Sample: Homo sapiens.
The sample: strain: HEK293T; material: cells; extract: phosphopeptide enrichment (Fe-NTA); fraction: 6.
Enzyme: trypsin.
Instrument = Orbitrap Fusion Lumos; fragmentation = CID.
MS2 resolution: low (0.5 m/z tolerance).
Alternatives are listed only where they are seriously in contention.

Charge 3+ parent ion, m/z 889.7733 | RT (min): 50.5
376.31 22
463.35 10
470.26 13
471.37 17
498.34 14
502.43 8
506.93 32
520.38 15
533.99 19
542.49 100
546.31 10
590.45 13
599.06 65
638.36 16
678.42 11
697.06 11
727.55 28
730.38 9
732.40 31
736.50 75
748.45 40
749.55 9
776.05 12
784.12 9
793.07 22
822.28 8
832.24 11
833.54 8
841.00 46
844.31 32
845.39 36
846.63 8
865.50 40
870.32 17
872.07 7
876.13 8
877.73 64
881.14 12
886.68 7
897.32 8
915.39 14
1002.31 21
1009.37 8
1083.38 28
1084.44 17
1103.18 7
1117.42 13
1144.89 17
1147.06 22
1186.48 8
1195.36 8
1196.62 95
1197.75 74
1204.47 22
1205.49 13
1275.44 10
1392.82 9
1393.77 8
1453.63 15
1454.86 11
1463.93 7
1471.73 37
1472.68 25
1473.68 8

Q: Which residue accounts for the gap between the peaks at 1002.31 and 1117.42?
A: It works out to 115.11, which fits aspartate (D) (residue mass 115.03).

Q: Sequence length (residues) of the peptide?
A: Number of residues: 23.

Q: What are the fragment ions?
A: 542.49 (b10^2), 1196.62 (b11), 736.50 (y12^2), 1197.75 (b11 M+1), 599.06 (b11^2), 748.45 (y5), 1471.73 (y12), 844.31 (b7), 506.93 (b9^2), 732.40 (b14^2), 1083.38 (b10), 1472.68 (y12 M+1), 793.07 (y13^2), 376.31 (y1), 1204.47 (y9), 1002.31 (y7), 1084.44 (b10 M+1), 638.36 (y10^2 or b12-18^2), 520.38 (y3), 915.39 (y6), 1117.42 (y8), 1205.49 (y9 M+1), 776.05 (b15^2), 697.06 (b13^2), 463.35 (y2), 546.31 (b4), 1275.44 (y10), 749.55 (y5 M+1), 1392.82 (b13), 730.38 (b6), 1393.77 (b13 M+1), 897.32 (y6-18), 833.54 (b16^2), 1009.37 (b19^2), 1186.48 (y9-18), 502.43 (y3-18), 1463.93 (b14), 1103.18 (b21^2)

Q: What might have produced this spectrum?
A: [TMT6plex]-AASSPSNPAALPVASDSS[Phospho]PMGSK[TMT6plex]
Certainty: 0.98

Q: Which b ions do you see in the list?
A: b4, b6, b7, b9, b10, b11, b13, b14, b15, b16, b19 and b21.

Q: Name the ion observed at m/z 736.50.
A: m/z 736.50 = y12^2; the last 12 residues (PVASDSSPMGSK), charge 2+.